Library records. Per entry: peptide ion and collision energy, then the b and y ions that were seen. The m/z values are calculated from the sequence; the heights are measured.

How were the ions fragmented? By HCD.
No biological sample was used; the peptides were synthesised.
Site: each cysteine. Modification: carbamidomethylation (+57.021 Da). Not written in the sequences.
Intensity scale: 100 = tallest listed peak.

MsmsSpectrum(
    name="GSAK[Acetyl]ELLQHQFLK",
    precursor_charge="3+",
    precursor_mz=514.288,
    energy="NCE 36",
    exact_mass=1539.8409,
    ms2=[(672.383, 100, "y5"), (147.113, 82, "y1"), (913.525, 62, "y7"), (663.382, 52, "y10 2+"), (800.441, 50, "y6"), (145.061, 44, "b2"), (535.324, 44, "y4"), (1026.609, 42, "y8"), (407.265, 38, "y3"), (260.197, 36, "y2"), (513.808, 33, "y8 2+"), (1155.652, 31, "y9"), (578.330, 30, "y9 2+"), (457.266, 28, "y7 2+"), (336.695, 20, "y5 2+"), (698.901, 18, "y11 2+"), (386.203, 4, "b4"), (515.246, 3, "b5")]
)

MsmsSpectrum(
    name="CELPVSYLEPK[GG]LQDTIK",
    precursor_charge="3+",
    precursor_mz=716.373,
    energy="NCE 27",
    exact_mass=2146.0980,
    ms2=[(528.806, 100, "y8 2+"), (1056.605, 71, "y8"), (872.978, 66, "y14 2+"), (290.081, 59, "b2"), (403.165, 34, "b3"), (929.520, 29, "y15 2+"), (849.381, 23, "b7"), (1185.647, 19, "y9"), (717.414, 11, "y6"), (686.318, 9, "b6"), (774.917, 8, "y12 2+"), (962.465, 8, "b8"), (147.113, 6, "y1"), (593.327, 6, "y9 2+"), (599.286, 6, "b5"), (604.330, 6, "y5"), (1091.508, 6, "b9"), (1298.731, 6, "y10"), (361.245, 5, "y3"), (959.552, 5, "y7"), (944.461, 4, "b15 2+"), (476.271, 3, "y4"), (649.869, 3, "y10 2+"), (731.401, 3, "y11 2+"), (260.197, 2, "y2"), (500.217, 2, "b4"), (824.451, 2, "y13 2+"), (994.041, 2, "y16 2+"), (1461.795, 2, "y11"), (1548.827, 2, "y12"), (480.280, 1, "y7 2+")]
)

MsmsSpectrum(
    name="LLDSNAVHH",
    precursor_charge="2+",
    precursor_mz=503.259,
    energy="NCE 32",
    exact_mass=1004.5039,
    ms2=[(779.343, 100, "y7"), (293.136, 28, "y2"), (664.316, 26, "y6"), (892.427, 24, "y8"), (227.175, 23, "b2"), (156.077, 18, "y1"), (463.241, 10, "y4"), (577.284, 9, "y5"), (446.717, 8, "y8 2+"), (342.202, 6, "b3"), (392.204, 5, "y3"), (332.662, 1, "y6 2+")]
)

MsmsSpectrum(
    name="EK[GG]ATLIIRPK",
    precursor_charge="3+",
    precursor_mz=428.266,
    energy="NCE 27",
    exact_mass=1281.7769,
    ms2=[(513.351, 100, "y4"), (626.435, 54, "y5"), (400.267, 16, "y3"), (313.721, 15, "y5 2+"), (657.357, 14, "b5"), (739.519, 10, "y6"), (257.179, 7, "y4 2+"), (456.305, 6, "y8 2+"), (244.166, 5, "y2"), (544.273, 5, "b4"), (370.263, 4, "y6 2+"), (372.188, 3, "b2"), (840.567, 3, "y7"), (443.225, 2, "b3"), (568.843, 2, "b9 2+"), (770.441, 2, "b6"), (911.604, 2, "y8"), (420.787, 1, "y7 2+")]
)